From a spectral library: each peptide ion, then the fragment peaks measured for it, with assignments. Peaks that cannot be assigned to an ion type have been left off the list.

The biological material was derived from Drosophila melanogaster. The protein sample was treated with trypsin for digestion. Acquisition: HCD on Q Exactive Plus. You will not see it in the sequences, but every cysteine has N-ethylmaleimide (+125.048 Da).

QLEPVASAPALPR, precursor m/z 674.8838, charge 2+
101.071 / 5 (a1)
102.055 / 12 (immonium E)
169.134 / 20 (int(PV-28))
175.119 / 5 (y1)
197.129 / 23 (int(PV))
214.155 / 24 (a2)
224.139 / 15 (b2-18)
225.124 / 10 (b2-17)
227.103 / 4 (int(EP))
242.150 / 35 (b2)
268.165 / 4 (int(PVA))
272.172 / 22 (y2)
326.170 / 3 (int(EPV))
353.182 / 21 (b3-18)
354.165 / 5 (b3-17)
355.197 / 3 (int(PVAS))
371.193 / 39 (b3)
385.256 / 4 (y3)
426.234 / 3 (int(PVASA))
451.218 / 5 (b4-17)
480.786 / 3 (y10-18^2)
489.791 / 20 (y10^2)
550.286 / 4 (b5-17)
553.346 / 25 (y5)
624.384 / 11 (y6)
665.878 / 43 (prec-18^2)
711.415 / 27 (y7)
782.451 / 39 (y8)
881.518 / 8 (y9)
978.573 / 100 (y10)
1107.615 / 22 (y11)
Assignment confidence: 0.99

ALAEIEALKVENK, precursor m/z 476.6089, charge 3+
102.055 / 8 (immonium E)
129.102 / 29 (y1-18)
130.087 / 10 (y1-17)
147.113 / 18 (y1)
157.134 / 100 (a2)
173.092 / 15 (int(AE-28))
185.129 / 40 (b2)
201.087 / 25 (int(AE))
215.139 / 15 (int(EI-28))
243.134 / 11 (int(EI))
261.156 / 13 (y2)
314.171 / 12 (int(LAE))
390.198 / 4 (y3)
401.246 / 5 (y7^2)
443.214 / 3 (int(AEIE))
456.761 / 3 (y8-18^2)
465.767 / 6 (y8^2)
489.269 / 7 (y4)
522.309 / 22 (y9^2)
577.825 / 5 (y10-18^2)
586.830 / 14 (y10^2)
617.361 / 8 (y5)
622.349 / 54 (y11^2)
678.890 / 3 (y12^2)
730.449 / 6 (y6)
784.461 / 3 (y7-17)
801.484 / 16 (y7)
912.513 / 4 (y8-18)
930.524 / 16 (y8)
1043.604 / 7 (y9)
Assignment confidence: 0.99

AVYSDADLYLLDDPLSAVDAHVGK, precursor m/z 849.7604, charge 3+
204.134 / 16 (y2)
223.108 / 11 (int(YS-28))
229.118 / 7 (int(DL))
249.160 / 11 (int(LY-28))
251.103 / 13 (int(YS))
277.155 / 17 (int(LY))
300.155 / 7 (int(ADL))
302.099 / 10 (int(DAD))
303.203 / 16 (y3)
334.176 / 14 (b3)
344.145 / 10 (int(LDD))
348.119 / 11 (int(YSD-18))
366.130 / 16 (int(YSD))
389.130 / 12 (int(SDAD))
390.239 / 8 (int(LYL))
392.182 / 15 (int(DLY))
415.182 / 8 (int(DADL))
440.262 / 19 (y4)
457.230 / 9 (int(LLDD))
505.266 / 14 (int(DLYL))
511.299 / 29 (y5)
547.304 / 28 (y11^2)
604.817 / 8 (y12^2)
626.326 / 33 (y6)
662.331 / 7 (y13^2)
718.873 / 14 (y14^2)
722.301 / 8 (b7)
725.395 / 25 (y7)
775.415 / 18 (y15^2)
796.432 / 30 (y8)
835.383 / 11 (b8)
856.946 / 17 (y16^2)
883.464 / 60 (y9)
913.495 / 7 (y17^2)
996.548 / 13 (y10)
998.447 / 9 (b9)
1006.522 / 7 (y19^2)
1064.035 / 8 (y20^2)
1093.601 / 100 (y11)
1107.542 / 13 (y21^2)
1111.529 / 7 (b10)
1189.082 / 17 (y22^2)
1208.628 / 39 (y12)
1323.655 / 64 (y13)
1436.739 / 50 (y14)
1549.823 / 33 (y15)
1712.885 / 17 (y16)
Assignment confidence: 0.99

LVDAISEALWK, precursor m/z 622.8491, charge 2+
86.097 / 100 (immonium L/I)
102.056 / 4 (immonium E)
129.102 / 26 (y1-18)
130.086 / 7 (y1-17)
147.113 / 14 (y1)
157.134 / 6 (int(AI-28))
159.092 / 3 (immonium W)
173.129 / 4 (int(IS-28))
183.113 / 3 (int(IS-18))
185.129 / 4 (int(AI))
185.165 / 53 (a2)
201.124 / 4 (int(IS))
213.160 / 20 (b2)
286.140 / 2 (int(VDA))
300.155 / 6 (int(DAI))
328.187 / 12 (b3)
333.192 / 9 (y2)
399.223 / 7 (b4)
446.276 / 4 (y3)
517.312 / 3 (y4)
646.356 / 4 (y5)
733.388 / 19 (y6)
846.473 / 10 (y7)
917.508 / 6 (y8)
1032.536 / 35 (y9)
1131.604 / 3 (y10)
Assignment confidence: 0.99

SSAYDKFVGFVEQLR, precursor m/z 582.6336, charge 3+
131.081 / 7 (int(SA-28))
136.076 / 25 (immonium Y)
147.077 / 39 (a2)
157.061 / 20 (b2-18)
159.076 / 6 (int(SA))
175.072 / 30 (b2)
175.119 / 26 (y1)
177.102 / 11 (int(GF-28))
201.124 / 7 (int(VE-28))
205.097 / 7 (int(GF))
228.098 / 27 (b3-18)
229.118 / 7 (int(VE))
244.130 / 18 (int(DK))
246.109 / 9 (b3)
288.203 / 13 (y2)
322.690 / 7 (y5^2)
407.192 / 6 (int(YDK))
416.262 / 24 (y3)
478.229 / 6 (b9^2)
545.305 / 96 (y4)
554.262 / 8 (int(YDKF))
611.850 / 13 (y10^2)
644.373 / 71 (y5)
652.294 / 6 (b6)
669.365 / 13 (y11^2)
750.897 / 19 (y12^2)
781.350 / 7 (b7-18)
786.415 / 21 (y13^2)
791.443 / 22 (y6)
799.361 / 21 (b7)
829.932 / 6 (y14^2)
848.463 / 100 (y7)
898.431 / 8 (b8)
947.531 / 38 (y8)
955.451 / 19 (b9)
1094.598 / 35 (y9)
1102.520 / 9 (b10)
Assignment confidence: 0.99